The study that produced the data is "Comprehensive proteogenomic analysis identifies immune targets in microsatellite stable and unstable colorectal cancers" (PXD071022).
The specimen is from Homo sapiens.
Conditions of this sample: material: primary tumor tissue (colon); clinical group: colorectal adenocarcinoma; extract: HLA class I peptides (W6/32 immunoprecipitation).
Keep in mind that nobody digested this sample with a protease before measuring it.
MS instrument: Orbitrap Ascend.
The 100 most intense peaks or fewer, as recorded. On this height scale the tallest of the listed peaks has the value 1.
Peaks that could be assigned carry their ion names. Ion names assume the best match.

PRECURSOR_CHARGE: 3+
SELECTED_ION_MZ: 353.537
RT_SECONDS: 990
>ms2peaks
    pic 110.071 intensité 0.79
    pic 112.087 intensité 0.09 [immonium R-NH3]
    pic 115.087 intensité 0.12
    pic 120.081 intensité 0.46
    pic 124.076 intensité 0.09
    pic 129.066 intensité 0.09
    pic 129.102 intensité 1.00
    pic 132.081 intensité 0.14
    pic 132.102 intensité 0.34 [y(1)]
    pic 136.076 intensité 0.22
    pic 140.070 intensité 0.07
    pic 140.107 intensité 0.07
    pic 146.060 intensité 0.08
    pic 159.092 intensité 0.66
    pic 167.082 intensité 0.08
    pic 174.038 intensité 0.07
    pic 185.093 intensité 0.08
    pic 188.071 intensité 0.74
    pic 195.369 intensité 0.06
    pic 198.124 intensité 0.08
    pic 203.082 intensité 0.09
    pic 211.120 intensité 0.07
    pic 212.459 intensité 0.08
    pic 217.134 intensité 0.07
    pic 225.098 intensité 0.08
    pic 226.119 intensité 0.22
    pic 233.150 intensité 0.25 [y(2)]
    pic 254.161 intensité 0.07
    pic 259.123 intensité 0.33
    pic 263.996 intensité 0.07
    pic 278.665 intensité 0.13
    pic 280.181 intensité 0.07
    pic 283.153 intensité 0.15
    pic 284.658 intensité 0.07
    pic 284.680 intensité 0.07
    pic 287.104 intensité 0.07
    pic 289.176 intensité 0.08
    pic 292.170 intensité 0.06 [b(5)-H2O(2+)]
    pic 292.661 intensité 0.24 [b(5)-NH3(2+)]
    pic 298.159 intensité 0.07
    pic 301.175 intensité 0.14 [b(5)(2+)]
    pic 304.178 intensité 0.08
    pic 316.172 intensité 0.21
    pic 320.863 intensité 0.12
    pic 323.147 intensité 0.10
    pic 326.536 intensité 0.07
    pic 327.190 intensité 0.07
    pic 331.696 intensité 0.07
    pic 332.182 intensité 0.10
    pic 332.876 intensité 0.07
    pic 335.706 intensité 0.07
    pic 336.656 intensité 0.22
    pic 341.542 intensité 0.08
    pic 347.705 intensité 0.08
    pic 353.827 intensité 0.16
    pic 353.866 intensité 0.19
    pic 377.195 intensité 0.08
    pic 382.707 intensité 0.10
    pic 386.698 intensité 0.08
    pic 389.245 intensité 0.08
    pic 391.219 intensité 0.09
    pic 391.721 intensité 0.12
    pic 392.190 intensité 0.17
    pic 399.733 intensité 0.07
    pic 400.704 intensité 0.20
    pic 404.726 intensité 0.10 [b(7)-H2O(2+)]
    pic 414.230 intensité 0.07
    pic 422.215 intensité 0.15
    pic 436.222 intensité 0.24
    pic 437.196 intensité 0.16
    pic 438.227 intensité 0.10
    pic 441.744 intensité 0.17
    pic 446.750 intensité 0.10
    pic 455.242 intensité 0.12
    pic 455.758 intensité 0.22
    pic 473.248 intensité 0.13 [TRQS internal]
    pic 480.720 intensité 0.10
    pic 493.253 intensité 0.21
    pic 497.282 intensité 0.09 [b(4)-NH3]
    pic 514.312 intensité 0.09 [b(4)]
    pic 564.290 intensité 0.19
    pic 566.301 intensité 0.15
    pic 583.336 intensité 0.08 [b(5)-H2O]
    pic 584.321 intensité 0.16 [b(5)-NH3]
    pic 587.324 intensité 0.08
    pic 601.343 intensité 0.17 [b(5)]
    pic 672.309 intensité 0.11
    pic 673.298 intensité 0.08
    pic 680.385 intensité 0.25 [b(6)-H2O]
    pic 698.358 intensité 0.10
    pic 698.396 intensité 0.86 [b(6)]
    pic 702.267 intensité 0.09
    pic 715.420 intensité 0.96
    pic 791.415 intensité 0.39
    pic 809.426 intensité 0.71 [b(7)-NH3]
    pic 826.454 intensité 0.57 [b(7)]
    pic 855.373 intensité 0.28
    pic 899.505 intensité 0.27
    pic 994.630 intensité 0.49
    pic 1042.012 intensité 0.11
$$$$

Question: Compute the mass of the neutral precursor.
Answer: 1057.589 Da = 3 × (m/z − 1.00728).

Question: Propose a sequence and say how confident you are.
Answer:
- KTRQSPQTL, almost certain

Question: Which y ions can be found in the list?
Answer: y1 and y2.

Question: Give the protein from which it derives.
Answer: Serine/threonine-protein kinase VRK3 (VRK3, Q8IV63), residues 132 to 140.

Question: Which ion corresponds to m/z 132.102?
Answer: m/z 132.102 is assigned as y(1), that is, the last residue (L), charge 1+.